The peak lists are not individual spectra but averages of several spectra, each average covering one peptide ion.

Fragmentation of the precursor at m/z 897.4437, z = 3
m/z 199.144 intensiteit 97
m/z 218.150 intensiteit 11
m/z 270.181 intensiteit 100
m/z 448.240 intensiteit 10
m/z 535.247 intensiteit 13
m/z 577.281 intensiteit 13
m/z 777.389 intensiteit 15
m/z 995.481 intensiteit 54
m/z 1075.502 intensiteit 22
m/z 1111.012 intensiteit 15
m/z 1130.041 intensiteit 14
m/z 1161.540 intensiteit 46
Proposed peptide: VVAVTAC(cam)PTGVAHTFM(ox)AAEAIETEAK
Conf.: very likely, 90%
Formula: C116H188N30O39S2
Calculated monoisotopic mass: 2689.3091 Da
Share of listed intensity explained: 90%
Cleavages seen: 9 of 25
Organism: Escherichia coli
Peak annotations: y2 at 218.150 | y4 at 448.240 | y5 at 577.281 | y19(2+) at 995.481 | y20(2+) at 1075.502 | y21(2+) at 1111.012 | y22(2+) at 1161.540 | b2 at 199.144 | b3 at 270.181

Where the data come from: Organism: Escherichia coli. Method used for fragmentation: HCD.